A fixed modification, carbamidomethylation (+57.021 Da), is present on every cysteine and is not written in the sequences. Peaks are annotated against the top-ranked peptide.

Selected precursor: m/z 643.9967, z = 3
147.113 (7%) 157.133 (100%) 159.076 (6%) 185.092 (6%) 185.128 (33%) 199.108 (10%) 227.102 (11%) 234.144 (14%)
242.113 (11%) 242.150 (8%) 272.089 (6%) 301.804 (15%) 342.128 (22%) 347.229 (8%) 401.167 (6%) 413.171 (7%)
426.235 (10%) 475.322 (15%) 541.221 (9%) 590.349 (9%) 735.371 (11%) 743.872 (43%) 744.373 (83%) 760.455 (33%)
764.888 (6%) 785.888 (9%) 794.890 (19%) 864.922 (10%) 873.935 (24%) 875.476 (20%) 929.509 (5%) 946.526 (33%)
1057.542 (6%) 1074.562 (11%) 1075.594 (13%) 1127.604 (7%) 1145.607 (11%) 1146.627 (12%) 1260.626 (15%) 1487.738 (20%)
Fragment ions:
147.113 → y_1
234.144 → y_2
347.229 → y_3
475.322 → y_4
590.349 → y_5
760.455 → y_7
875.476 → y_8
946.526 → y_9
1074.562 → y_10
1145.607 → y_11
1260.626 → y_12
743.872 → y_14²⁺
185.128 → b_2
242.150 → b_3
1057.542 → y_10-NH3
1127.604 → y_11-H2O
785.888 → y_15-NH3²⁺
864.922 → y_17-NH3²⁺
426.235 → b_5-H2O
157.133 → a_2
159.076 → int. GT
199.108 → int. TP
227.102 → int. PE
342.128 → int. PED
401.167 → int. DGLD
541.221 → int. PEDAQ
Best match: ALGTTPEDAQADGLDKLSK
Match confidence: 99%
Close rivals: n/a
Modified residues: none; Error: -0.4 ppm; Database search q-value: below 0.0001; Source protein: Ribosome assembly factor mrt4 (SMACR_02008, A0A8S8ZY77); Residues: 76-94

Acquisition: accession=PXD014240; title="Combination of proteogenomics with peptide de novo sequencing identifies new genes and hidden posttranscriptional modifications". Sample: Sordaria macrospora. The sample: strain: R19027 (wild type); genotype: wild type; genome: PRJNA391581; material: mycelium; time: 7 days; medium: BMM liquid medium; method: trypsin digestion, pH 8. Peptides were generated by digestion with trypsin.